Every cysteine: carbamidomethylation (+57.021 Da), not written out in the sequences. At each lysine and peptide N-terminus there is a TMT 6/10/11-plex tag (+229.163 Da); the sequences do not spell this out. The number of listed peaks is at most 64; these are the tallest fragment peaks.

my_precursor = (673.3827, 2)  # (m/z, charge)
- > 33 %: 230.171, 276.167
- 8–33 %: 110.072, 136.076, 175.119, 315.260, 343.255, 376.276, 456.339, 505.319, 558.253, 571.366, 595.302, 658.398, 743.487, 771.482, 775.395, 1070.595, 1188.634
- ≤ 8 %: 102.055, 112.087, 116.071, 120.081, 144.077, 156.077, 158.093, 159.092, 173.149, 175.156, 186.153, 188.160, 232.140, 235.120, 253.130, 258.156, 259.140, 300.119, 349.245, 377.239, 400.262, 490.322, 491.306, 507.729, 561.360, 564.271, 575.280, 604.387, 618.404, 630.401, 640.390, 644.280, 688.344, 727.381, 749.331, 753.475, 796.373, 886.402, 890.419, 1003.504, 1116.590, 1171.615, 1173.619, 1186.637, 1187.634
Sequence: LLDSLPSDTR
Probability: 0.99
Lower-ranked matches: none found
Mods: only the fixed ones
Monoisotopic mass: 1344.7452 Da
Precursor mass error: +4.2 ppm
From protein: Plasma protease C1 inhibitor (SERPING1, P05155)
Location: 277-286
Matched peaks:
175.119,y1 +R
276.167,y2 +T
575.280,y5 +PSD
775.395,y7 +SL
890.419,y8 +D
1003.504,y9 +L
343.255,b1 +L
456.339,b2 +L
571.366,b3 +D
658.398,b4 +S
771.482,b5 +L
1070.595,b8 +PSD
158.093,y1-NH3
258.156,y2-H2O
259.140,y2-NH3
558.253,y5-NH3
640.390,b4-H2O
753.475,b5-H2O
315.260,a1
630.401,a4
743.487,a5
300.119,int PSD
112.087,imm(R-NH3)
230.171,intact tag

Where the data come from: The sample derives from Homo sapiens. Sample conditions: run type: fraction series; material: synovial tissue; mixed groups: rheumatoid arthritis pools and osteoarthritis pools; extract: high pH reversed-phase peptide fraction. Proteolysis: trypsin. Acquisition details: instrument Q Exactive, fragmentation HCD.